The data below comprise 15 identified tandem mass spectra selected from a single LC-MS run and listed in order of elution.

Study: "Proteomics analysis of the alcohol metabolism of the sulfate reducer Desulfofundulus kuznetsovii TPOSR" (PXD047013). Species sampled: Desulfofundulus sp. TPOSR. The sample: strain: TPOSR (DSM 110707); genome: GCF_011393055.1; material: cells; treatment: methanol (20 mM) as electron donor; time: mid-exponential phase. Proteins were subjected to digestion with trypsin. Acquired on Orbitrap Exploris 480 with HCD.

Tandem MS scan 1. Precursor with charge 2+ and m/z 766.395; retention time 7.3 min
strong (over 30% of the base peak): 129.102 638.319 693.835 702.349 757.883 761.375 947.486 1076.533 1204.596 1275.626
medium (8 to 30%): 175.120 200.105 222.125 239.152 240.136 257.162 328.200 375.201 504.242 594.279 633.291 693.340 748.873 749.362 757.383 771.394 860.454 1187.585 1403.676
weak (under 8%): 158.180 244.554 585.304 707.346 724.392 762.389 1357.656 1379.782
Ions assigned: 175.120 is y1+ +R; 375.201 is y3+ +AE; 504.242 is y4+ +E; 633.291 is y5+ +E; 761.375 is y6+ +K; 860.454 is y7+ +V; 947.486 is y8+ +S; 1076.533 is y9+ +E; 1204.596 is y10+ +Q; 1275.626 is y11+ +A; 638.319 is y11++; 1403.676 is y12+ +Q; 702.349 is y12++; 257.162 is b2+ +KQ; 328.200 is b3+ +A; 585.304 is b5+ +QE; 771.394 is b7+ +SV; 1357.656 is b12+; 1187.585 is y10-NH3+; 594.279 is y10-NH3++; 693.340 is y12-H2O++; 693.835 is y12-NH3++; 239.152 is b2-H2O+; 240.136 is b2-NH3+; 757.383 is precursor-H2O++; 757.883 is precursor-NH3++; 200.105 is int(QA)
Possible peptides: {"KQAQESVKEEAER": "99%"}

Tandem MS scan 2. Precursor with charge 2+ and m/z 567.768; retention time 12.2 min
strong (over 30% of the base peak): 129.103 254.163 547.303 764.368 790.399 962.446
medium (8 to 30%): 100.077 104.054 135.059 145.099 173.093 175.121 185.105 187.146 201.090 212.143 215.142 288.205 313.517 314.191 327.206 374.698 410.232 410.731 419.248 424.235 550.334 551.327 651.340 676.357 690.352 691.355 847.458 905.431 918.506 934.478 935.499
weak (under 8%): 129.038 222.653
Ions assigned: 175.121 is y1+ +R; 288.205 is y2+ +I; 419.248 is y3+ +M; 547.303 is y4+ +Q; 676.357 is y5+ +E; 790.399 is y6+ +N; 905.431 is y7+ +D; 962.446 is y8+ +G; 173.093 is b2+ +AT; 145.099 is a2+; 104.054 is imm(M)
Possible peptides: {"ATGDNEQMIR": "99%"}

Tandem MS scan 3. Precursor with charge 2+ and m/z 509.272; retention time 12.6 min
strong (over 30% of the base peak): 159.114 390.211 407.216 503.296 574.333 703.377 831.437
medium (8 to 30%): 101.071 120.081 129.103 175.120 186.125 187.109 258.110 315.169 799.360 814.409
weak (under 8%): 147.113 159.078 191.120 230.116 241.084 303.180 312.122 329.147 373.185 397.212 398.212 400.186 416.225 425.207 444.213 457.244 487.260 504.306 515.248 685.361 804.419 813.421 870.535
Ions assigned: 175.120 is y1+ +R; 303.180 is y2+ +Q; 390.211 is y3+ +S; 503.296 is y4+ +I; 574.333 is y5+ +A; 703.377 is y6+ +E; 831.437 is y7+ +Q; 416.225 is y7++; 187.109 is b2+ +SV; 315.169 is b3+ +Q; 444.213 is b4+ +E; 515.248 is b5+ +A; 373.185 is y3-NH3+; 685.361 is y6-H2O+; 813.421 is y7-H2O+; 814.409 is y7-NH3+; 407.216 is y7-H2O++; 457.244 is y8-NH3++; 159.114 is a2+; 230.116 is int(QE-CO); 258.110 is int(QE); 329.147 is int(QEA); 101.071 is imm(Q)
Possible peptides: {"SVQEAISQR": "99%"}

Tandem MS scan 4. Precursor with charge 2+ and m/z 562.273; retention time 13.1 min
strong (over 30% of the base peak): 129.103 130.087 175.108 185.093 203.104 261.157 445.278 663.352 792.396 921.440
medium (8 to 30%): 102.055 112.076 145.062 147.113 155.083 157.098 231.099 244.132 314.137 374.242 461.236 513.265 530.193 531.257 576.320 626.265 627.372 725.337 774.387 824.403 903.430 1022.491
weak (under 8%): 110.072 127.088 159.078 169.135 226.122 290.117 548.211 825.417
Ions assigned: 147.113 is y1+ +K; 261.157 is y2+ +N; 374.242 is y3+ +L; 445.278 is y4+ +A; 576.320 is y5+ +M; 663.352 is y6+ +S; 792.396 is y7+ +E; 921.440 is y8+ +E; 1022.491 is y9+ +T; 203.104 is b2+ +TT; 129.103 is y1-H2O+; 130.087 is y1-NH3+; 244.132 is y2-NH3+; 774.387 is y7-H2O+; 903.430 is y8-H2O+; 185.093 is b2-H2O+; 314.137 is b3-H2O+; 175.108 is a2+; 231.099 is int(TE); 290.117 is int(SMA); 102.055 is imm(E)
Possible peptides: {"TTEESMALNK": "99%"}

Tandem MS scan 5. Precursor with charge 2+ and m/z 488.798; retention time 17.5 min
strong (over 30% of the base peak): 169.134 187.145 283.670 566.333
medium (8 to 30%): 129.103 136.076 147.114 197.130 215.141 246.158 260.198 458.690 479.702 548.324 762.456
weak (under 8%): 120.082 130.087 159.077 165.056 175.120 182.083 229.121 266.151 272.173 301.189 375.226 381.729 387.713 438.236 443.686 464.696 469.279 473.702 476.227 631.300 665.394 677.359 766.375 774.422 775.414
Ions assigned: 147.114 is y1+ +K; 301.189 is y3+ +PG; 469.279 is y5+ +PA; 566.333 is y6+ +P; 283.670 is y6++; 762.456 is y8+ +PV; 381.729 is y8++; 215.141 is b2+ +TL; 129.103 is y1-H2O+; 130.087 is y1-NH3+; 197.130 is b2-H2O+; 187.145 is a2+; 266.151 is int(PPA)
Possible peptides: {"TLPVPPAPGK": "99%"}

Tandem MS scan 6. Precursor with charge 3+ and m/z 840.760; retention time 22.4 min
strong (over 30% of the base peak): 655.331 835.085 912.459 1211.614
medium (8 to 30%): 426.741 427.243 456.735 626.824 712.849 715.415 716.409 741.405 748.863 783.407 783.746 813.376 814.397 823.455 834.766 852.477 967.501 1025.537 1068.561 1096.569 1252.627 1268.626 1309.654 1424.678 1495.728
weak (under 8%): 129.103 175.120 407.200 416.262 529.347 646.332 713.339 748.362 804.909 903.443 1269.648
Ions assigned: 175.120 is y1+ +R; 416.262 is y4+ +ALG; 529.347 is y5+ +L; 715.415 is y7+ +GE; 852.477 is y8+ +H; 426.741 is y8++; 967.501 is y9+ +D; 1068.561 is y10+ +T; 1252.627 is y12+ +PS; 626.824 is y12++; 1309.654 is y13+ +G; 655.331 is y13++; 1424.678 is y14+ +D; 712.849 is y14++; 1495.728 is y15+ +A; 748.362 is y15++; 804.909 is y16++ +I; 783.407 is y23+++; 813.376 is b8+; 407.200 is b8++; 912.459 is b9+ +V; 456.735 is b9++; 1025.537 is b10+ +I; 1096.569 is b11+ +A; 1211.614 is b12+ +D; 1268.626 is b13+ +G; 903.443 is b18++; 646.332 is y13-H2O++; 834.766 is precursor-H2O+++; 835.085 is precursor-NH3+++; 427.243 is y8++ isotope; 748.863 is y15++ isotope; 783.746 is y23+++ isotope
Possible peptides: {"GDRVEAGQVIADGPSTDHGELALGR": "99%"}

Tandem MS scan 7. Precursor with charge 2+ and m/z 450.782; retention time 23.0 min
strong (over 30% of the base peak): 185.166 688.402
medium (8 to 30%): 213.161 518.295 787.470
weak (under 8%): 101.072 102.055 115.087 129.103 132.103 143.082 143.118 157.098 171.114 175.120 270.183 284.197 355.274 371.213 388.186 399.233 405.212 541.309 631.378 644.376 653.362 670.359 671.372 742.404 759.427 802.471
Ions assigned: 175.120 is y1+ +R; 405.212 is y3+ +TE; 518.295 is y4+ +I; 631.378 is y5+ +L; 688.402 is y6+ +G; 787.470 is y7+ +V; 213.161 is b2+ +LV; 270.183 is b3+ +G; 388.186 is y3-NH3+; 671.372 is y6-NH3+; 185.166 is a2+; 129.103 is int(VG-CO); 143.118 is int(GL-CO); 157.098 is int(VG); 171.114 is int(GL); 284.197 is int(GLI); 102.055 is imm(E)
Possible peptides: {"LVGLITER": "99%"}

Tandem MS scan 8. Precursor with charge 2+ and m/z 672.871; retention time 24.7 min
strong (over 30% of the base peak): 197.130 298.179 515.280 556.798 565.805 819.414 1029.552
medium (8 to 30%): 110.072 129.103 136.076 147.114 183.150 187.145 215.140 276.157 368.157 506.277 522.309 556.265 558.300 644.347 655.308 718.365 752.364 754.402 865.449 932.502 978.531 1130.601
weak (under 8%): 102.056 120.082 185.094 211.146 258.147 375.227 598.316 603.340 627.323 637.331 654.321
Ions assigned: 147.114 is y1+ +K; 276.157 is y2+ +E; 375.227 is y3+ +V; 603.340 is y5+ +EV; 718.365 is y6+ +D; 819.414 is y7+ +T; 932.502 is y8+ +L; 1029.552 is y9+ +P; 515.280 is y9++; 1130.601 is y10+ +T; 565.805 is y10++; 215.140 is b2+ +LT; 129.103 is y1-H2O+; 258.147 is y2-H2O+; 506.277 is y9-H2O++; 556.798 is y10-H2O++; 197.130 is b2-H2O+; 298.179 is b3-H2O+; 187.145 is a2+; 183.150 is int(PL-CO); 211.146 is int(PL); 556.265 is int(PLTDE); 102.056 is imm(E)
Possible peptides: {"LTTPLTDEVVEK": "99%"}

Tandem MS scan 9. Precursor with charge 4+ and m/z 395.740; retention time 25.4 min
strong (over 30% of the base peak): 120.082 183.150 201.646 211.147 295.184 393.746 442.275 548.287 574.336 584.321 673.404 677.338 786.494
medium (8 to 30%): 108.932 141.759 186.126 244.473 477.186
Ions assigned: 201.646 is y3++ +VKR; 574.336 is y5+ +GD; 673.404 is y6+ +V; 786.494 is y7+ +L; 393.746 is y7++; 442.275 is y8++ +P; 295.184 is y8+++; 584.321 is b5+; 186.126 is a2+; 183.150 is int(IP-CO); 211.147 is int(IP)
Possible peptides: {"NVRVDIPLVGDVKR": "90%"}

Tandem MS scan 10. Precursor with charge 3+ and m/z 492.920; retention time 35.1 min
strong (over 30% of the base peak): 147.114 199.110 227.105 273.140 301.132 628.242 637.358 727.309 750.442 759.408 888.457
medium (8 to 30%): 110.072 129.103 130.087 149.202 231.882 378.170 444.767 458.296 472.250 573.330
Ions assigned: 147.114 is y1+ +K; 637.358 is y5+; 750.442 is y6+ +L; 301.132 is b2+ +HY; 628.242 is b5+ +PDD; 727.309 is b6+ +V; 129.103 is y1-H2O+; 130.087 is y1-NH3+; 273.140 is a2+; 378.170 is int(TEF); 110.072 is imm(H)
Possible peptides: {"HYPDDVLTEFIK": "90%"}

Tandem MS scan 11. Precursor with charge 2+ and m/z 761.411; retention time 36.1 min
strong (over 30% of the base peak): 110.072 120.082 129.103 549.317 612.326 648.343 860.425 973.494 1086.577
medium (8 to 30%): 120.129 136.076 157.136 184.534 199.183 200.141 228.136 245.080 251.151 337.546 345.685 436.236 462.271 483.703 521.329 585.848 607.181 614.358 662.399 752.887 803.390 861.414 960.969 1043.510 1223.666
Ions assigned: 803.390 is y7+; 860.425 is y8+ +G; 973.494 is y9+ +I; 1086.577 is y10+ +L; 1223.666 is y11+ +H; 612.326 is y11++; 228.136 is b2+ +NL; 436.236 is b4+ +AH; 549.317 is b5+ +L; 662.399 is b6+ +I; 200.141 is a2+; 752.887 is precursor-NH3++; 251.151 is int(HL); 110.072 is imm(H)
Possible peptides: {"NLAHLIGEVAEEAR": "90%"}

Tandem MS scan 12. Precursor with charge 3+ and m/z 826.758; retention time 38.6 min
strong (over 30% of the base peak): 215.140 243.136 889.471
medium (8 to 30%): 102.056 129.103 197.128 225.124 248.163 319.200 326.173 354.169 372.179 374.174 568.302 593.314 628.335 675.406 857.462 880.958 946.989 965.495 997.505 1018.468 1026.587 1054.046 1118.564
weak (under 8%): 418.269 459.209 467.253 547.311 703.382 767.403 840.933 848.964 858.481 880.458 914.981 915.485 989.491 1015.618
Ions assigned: 248.163 is y2+ +TK; 319.200 is y3+ +A; 418.269 is y4+ +V; 547.311 is y5+ +E; 675.406 is y6+ +K; 1015.618 is y9+ +QLV; 767.403 is y14++; 840.933 is y15++ +F; 889.471 is y16++ +P; 946.989 is y17++ +D; 997.505 is y18++ +T; 1054.046 is y19++ +L; 1118.564 is y20++ +E; 243.136 is b2+ +EI; 372.179 is b3+ +E; 129.103 is y1-H2O+; 857.462 is y16-CH4SO++; 880.458 is y16-H2O++; 880.958 is y16-NH3++; 914.981 is y17-CH4SO++; 225.124 is b2-H2O+; 354.169 is b3-H2O+; 467.253 is b4-H2O+; 568.302 is b5-H2O+; 102.056 is a1+; 215.140 is a2+; 374.174 is int(PFE); 459.209 is int(ELTD); 915.485 is y17-CH4SO++ isotope
Possible peptides: {"EIELTDPFENM(ox)GAQLVKEVATK": "99%"}

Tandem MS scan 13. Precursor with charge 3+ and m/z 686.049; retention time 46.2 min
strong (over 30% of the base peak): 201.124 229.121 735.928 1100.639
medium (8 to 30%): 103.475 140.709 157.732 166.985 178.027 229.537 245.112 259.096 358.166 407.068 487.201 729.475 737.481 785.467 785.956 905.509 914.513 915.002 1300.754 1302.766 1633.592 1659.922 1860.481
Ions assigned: 729.475 is y6+; 1100.639 is y9+ +EEL; 1300.754 is y11+ +TV; 735.928 is y13++ +GL; 785.467 is y14++ +V; 914.513 is y16++ +EE; 229.121 is b2+ +DL; 358.166 is b3+ +E; 487.201 is b4+ +E; 905.509 is y16-H2O++; 201.124 is a2+; 259.096 is int(EE)
Possible peptides: {"DLEEVGLTVEELEAIRLK": "90%"}

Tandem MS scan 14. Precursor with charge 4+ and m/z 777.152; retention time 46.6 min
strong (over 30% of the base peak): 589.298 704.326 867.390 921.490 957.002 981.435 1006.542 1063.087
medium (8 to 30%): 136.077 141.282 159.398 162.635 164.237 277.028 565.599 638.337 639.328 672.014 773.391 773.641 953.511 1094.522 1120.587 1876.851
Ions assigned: 589.298 is y5+; 704.326 is y6+ +D; 867.390 is y7+ +Y; 981.435 is y8+ +N; 1094.522 is y9+ +L; 921.490 is b15++; 957.002 is b16++ +A; 638.337 is b16+++; 1006.542 is b17++ +V; 1063.087 is b18++ +L; 136.077 is imm(Y)
Possible peptides: {"M(ox)TPEREKEILERLAEAVLNYDEDAVR": "90%"}

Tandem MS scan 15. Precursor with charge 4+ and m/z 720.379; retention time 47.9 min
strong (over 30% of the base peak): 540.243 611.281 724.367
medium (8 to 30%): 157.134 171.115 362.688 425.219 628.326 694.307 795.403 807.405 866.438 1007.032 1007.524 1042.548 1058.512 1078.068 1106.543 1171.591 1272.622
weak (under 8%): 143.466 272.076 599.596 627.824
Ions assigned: 425.219 is y3+ +YSR; 540.243 is y4+ +D; 611.281 is y5+ +A; 724.367 is y6+ +L; 362.688 is y6++; 795.403 is y7+ +A; 866.438 is y8+ +A; 171.115 is b2+ +IG; 1058.512 is b10+; 1171.591 is b11+ +I; 1272.622 is b12+ +T; 1007.032 is b19++; 1042.548 is b20++ +A; 1078.068 is b21++ +A; 627.824 is b12-H2O++
Possible peptides: {"IGIETEGKDDITLAKEVAEAALADYSR": "90%"}